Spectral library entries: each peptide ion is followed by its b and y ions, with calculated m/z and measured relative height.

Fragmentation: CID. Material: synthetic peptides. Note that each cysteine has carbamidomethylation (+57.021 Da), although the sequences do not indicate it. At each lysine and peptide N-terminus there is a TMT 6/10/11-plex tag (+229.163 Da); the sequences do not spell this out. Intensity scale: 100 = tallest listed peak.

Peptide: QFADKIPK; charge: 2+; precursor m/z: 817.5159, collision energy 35
<peaks>
358.229|12% <b1>,
376.276|9% <y1>,
472.339|72% <y4^2+>,
473.328|100% <y2>,
505.297|9% <b2>,
524.813|9% <b5^2+>,
529.852|4% <y5^2+>,
565.371|3% <y6^2+>,
576.334|8% <b3>,
581.355|17% <b6^2+>,
586.413|10% <y3>,
629.882|5% <b7^2+>,
638.905|11% <y7^2+>,
691.361|82% <b4>,
943.670|64% <y4>,
1048.619|30% <b5>,
1058.697|9% <y5>,
1129.734|10% <y6>,
1161.703|76% <b6>,
1258.756|2% <b7>,
1276.803|16% <y7>
</peaks>

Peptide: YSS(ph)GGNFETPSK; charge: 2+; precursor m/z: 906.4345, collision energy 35
<peaks>
376.276|20% <y1>,
393.234|18% <b1>,
463.308|6% <y2>,
480.266|11% <b2>,
560.361|100% <y3>,
647.264|2% <b3>,
661.408|83% <y4>,
704.285|1% <b4>,
761.307|7% <b5>,
790.451|27% <y5>,
875.350|69% <b6>,
937.519|23% <y6>,
1022.418|15% <b7>,
1051.562|9% <y7>,
1108.584|7% <y8>,
1151.461|44% <b8>,
1165.605|87% <y9>,
1252.508|10% <b9>,
1332.603|5% <y10>,
1349.561|1% <b10>,
1419.635|8% <y11>,
1436.593|2% <b11>
</peaks>

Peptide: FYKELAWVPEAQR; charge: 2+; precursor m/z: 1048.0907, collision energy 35
<peaks>
374.215|23% <y3>,
377.239|8% <b1>,
443.233|2% <y7^2+>,
503.257|3% <y4>,
540.302|14% <b2>,
600.310|90% <y5>,
605.865|26% <b6^2+>,
699.378|68% <y6>,
748.439|29% <b8^2+>,
778.443|9% <y11^2+>,
859.975|35% <y12^2+>,
861.487|7% <b10^2+>,
885.458|45% <y7>,
897.006|5% <b11^2+>,
897.560|30% <b3>,
956.495|46% <y8>,
961.035|14% <b12^2+>,
1026.602|61% <b4>,
1069.579|46% <y9>,
1139.687|43% <b5>,
1198.621|29% <y10>,
1210.724|70% <b6>,
1396.803|79% <b7>,
1495.871|100% <b8>,
1555.879|13% <y11>,
1718.943|14% <y12>,
1721.967|15% <b10>,
1793.004|2% <b11>,
1921.062|12% <b12>
</peaks>

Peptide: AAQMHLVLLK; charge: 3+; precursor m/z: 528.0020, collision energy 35
<peaks>
376.276|30% <y1>,
384.705|94% <b5^2+>,
441.247|100% <b6^2+>,
489.360|40% <y2>,
490.781|59% <b7^2+>,
500.303|4% <b3>,
547.323|35% <b8^2+>,
602.444|55% <y3>,
603.865|25% <b9^2+>,
631.344|21% <b4>,
701.512|47% <y4>,
768.402|7% <b5>,
814.596|12% <y5>
</peaks>

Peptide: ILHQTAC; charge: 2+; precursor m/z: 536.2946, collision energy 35
<peaks>
179.048|14% <y1>,
250.086|8% <y2>,
343.254|3% <b1>,
351.133|9% <y3>,
361.232|28% <b4^2+>,
411.755|65% <b5^2+>,
447.274|100% <b6^2+>,
456.338|14% <b2>,
479.192|11% <y4>,
593.397|33% <b3>,
616.251|6% <y5>,
721.456|27% <b4>,
729.335|1% <y6>,
822.503|13% <b5>,
893.541|9% <b6>
</peaks>

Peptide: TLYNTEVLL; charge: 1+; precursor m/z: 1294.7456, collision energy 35
<peaks>
444.302|4% <b2>,
607.365|9% <b3>,
721.408|12% <b4>,
822.456|11% <b5>,
951.498|66% <b6>,
1050.567|100% <b7>,
1163.651|99% <b8>
</peaks>

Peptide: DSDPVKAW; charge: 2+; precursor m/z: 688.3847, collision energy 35
<peaks>
345.197|6% <b1>,
432.229|4% <b2>,
516.290|1% <y7^2+>,
547.256|100% <b3>,
550.821|25% <b6^2+>,
586.340|22% <b7^2+>,
633.392|7% <y3>,
644.309|2% <b4>,
743.377|3% <b5>,
829.513|97% <y5>,
944.540|3% <y6>,
1031.572|6% <y7>
</peaks>

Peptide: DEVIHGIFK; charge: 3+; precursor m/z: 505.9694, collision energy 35
<peaks>
345.197|3% <b1>,
376.276|14% <y1>,
412.229|56% <b5^2+>,
415.758|36% <y5^2+>,
440.740|100% <b6^2+>,
472.300|2% <y6^2+>,
474.240|6% <b2>,
497.282|14% <b7^2+>,
521.834|1% <y7^2+>,
523.344|60% <y2>,
570.816|10% <b8^2+>,
573.308|14% <b3>,
586.355|3% <y8^2+>,
636.428|17% <y3>,
686.392|58% <b4>,
693.450|59% <y4>,
823.451|2% <b5>,
830.509|2% <y5>
</peaks>

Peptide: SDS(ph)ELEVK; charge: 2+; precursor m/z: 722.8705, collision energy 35
<peaks>
317.202|10% <b1>,
359.239|4% <y4^2+>,
376.276|87% <y1>,
423.760|2% <y5^2+>,
432.229|100% <b2>,
475.344|87% <y2>,
507.260|1% <y6^2+>,
564.773|5% <y7^2+>,
599.228|6% <b3>,
604.387|43% <y3>,
717.471|10% <y4>,
728.270|5% <b4>,
841.354|22% <b5>,
846.513|69% <y5>,
970.397|47% <b6>,
1013.512|46% <y6>,
1069.465|41% <b7>,
1128.539|5% <y7>
</peaks>

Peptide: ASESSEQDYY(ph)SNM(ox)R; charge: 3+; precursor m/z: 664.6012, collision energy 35
<peaks>
262.118|4% <y4^2+>,
301.207|9% <b1>,
322.154|7% <y2>,
383.633|6% <y5^2+>,
388.239|6% <b2>,
436.197|14% <y3>,
465.165|39% <y6^2+>,
517.282|19% <b3>,
523.229|100% <y4>,
586.708|63% <y8^2+>,
604.314|43% <b4>,
651.229|11% <y9^2+>,
691.346|26% <b5>,
694.745|7% <y10^2+>,
738.261|4% <y11^2+>,
766.259|70% <y5>,
802.782|6% <y12^2+>,
820.389|46% <b6>,
846.298|4% <y13^2+>,
929.322|27% <y6>,
948.447|26% <b7>,
1044.349|23% <y7>,
1063.474|36% <b8>,
1172.408|6% <y8>,
1226.537|3% <b9>
</peaks>

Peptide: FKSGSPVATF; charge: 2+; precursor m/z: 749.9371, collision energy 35
<peaks>
267.134|1% <y2>,
377.239|1% <b1>,
483.295|10% <b5^2+>,
531.821|3% <b6^2+>,
534.292|4% <y5>,
581.355|72% <b7^2+>,
616.874|100% <b8^2+>,
667.398|44% <b9^2+>,
734.497|4% <b2>,
821.529|1% <b3>,
878.550|2% <b4>,
965.582|15% <b5>,
1122.636|2% <y9>,
1161.703|4% <b7>,
1232.740|4% <b8>
</peaks>